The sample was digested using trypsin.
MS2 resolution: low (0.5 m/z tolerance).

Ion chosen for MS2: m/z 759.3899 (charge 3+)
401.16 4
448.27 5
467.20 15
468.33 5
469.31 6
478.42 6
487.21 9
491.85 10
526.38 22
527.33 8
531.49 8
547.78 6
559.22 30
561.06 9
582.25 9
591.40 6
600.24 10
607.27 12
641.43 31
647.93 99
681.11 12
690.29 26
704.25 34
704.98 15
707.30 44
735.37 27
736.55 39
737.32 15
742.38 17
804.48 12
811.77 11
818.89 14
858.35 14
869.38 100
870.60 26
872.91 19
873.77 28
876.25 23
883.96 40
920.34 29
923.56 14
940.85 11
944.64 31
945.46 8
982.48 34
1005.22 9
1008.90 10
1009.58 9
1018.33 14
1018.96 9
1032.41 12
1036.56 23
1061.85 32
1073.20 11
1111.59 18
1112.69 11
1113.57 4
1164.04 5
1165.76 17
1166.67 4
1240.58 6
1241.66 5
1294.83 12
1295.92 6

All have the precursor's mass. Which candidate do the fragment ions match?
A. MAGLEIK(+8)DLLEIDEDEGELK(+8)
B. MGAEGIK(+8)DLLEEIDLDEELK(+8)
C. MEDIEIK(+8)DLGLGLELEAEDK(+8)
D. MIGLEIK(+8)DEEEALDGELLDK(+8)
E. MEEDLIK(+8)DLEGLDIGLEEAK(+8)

Candidate B.

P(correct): 99%
Peak identities: 869.38 is y(7) | 647.93 is b(12)^2+ | 704.25 is b(13)^2+ | 982.48 is y(8) | 1061.85 is b(19)^2+ | 944.64 is y(16)^2+ | 641.43 is y(5) | 559.22 is b(6) | 876.25 is b(16)^2+ | 1036.56 is b(10) | 526.38 is y(4) | 1111.59 is y(9) | 1165.76 is b(11) | 923.56 is b(9) | 818.89 is b(15)^2+ | 1294.83 is b(12) | 1073.20 is y(19)^2+ | 1112.69 is y(9) isotope | 940.85 is b(17)^2+ | 1008.90 is y(17)^2+ | 491.85 is y(8)^2+ | 1005.22 is b(18)^2+ | 527.33 is y(4) isotope | 1295.92 is b(12) isotope | 1240.58 is y(10) | 1241.66 is y(10) isotope | 1166.67 is b(11) isotope